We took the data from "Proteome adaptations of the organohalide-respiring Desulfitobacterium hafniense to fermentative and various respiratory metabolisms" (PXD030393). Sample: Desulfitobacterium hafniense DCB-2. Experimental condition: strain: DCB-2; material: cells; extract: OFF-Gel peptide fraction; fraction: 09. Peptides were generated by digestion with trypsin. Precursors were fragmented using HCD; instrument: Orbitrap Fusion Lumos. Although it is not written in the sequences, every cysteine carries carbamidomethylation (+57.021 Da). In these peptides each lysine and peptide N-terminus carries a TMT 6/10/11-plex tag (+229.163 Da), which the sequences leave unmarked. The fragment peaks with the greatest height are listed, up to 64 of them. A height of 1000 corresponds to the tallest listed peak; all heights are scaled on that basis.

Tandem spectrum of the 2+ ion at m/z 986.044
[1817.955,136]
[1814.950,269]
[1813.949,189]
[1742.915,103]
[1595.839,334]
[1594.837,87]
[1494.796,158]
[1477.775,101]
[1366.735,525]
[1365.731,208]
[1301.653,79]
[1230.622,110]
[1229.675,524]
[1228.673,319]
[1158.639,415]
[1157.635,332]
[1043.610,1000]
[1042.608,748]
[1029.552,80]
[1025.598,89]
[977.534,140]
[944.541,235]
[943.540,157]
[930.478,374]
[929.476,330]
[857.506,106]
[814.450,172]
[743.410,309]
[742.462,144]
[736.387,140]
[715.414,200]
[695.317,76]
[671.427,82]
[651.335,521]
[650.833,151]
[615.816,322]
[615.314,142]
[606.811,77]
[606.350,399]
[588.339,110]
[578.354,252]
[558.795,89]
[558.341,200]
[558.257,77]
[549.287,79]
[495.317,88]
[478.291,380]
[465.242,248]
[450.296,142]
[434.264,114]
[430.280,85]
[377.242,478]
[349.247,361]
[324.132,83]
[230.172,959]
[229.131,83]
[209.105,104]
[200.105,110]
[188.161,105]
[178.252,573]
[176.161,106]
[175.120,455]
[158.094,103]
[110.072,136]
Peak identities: y1+ +R at 175.12, y4+ +ALA at 430.28, y6+ +GA at 558.34, y7+ +I at 671.43, y8+ +A at 742.46, y10+ +SN at 943.54, y11+ +V at 1042.61, y12+ +D at 1157.64, y13+ +A at 1228.67, y14+ +H at 1365.73, y16+ +TQ at 1594.84, b1+ +F at 377.24, b2+ +T at 478.29, b3+ +Q at 606.35, b4+ +H at 743.41, b5+ +A at 814.45, b6+ +D at 929.48, b9++ +VSN at 615.31, b10++ +A at 650.83, y1-NH3+ at 158.09, y2-NH3+ at 229.13, b3-H2O+ at 588.34, b8-H2O++ at 549.29, a1+ at 349.25, a2+ at 450.30, a3+ at 578.35, a4+ at 715.41, precursor-NH3++ at 977.53, int. GAA at 200.11, int. HA at 209.11, int. HAD at 324.13, immonium H at 110.07, intact tag at 230.17, b6+ 13C at 930.48, y12+ 13C at 1158.64
Interpretation: FTQHADVSNAIGAALAR
Match confidence: almost certain
PTMs: only the fixed ones | Formula: C83[13C]4H140N25[15N]O26 | Share of listed intensity explained: 57% | Protein match: Hydantoinase/oxoprolinase (Dhaf_2734, B8FWE8) | Residues: 445-461 | Species: Desulfitobacterium hafniense | Observed mass: 1970.073 Da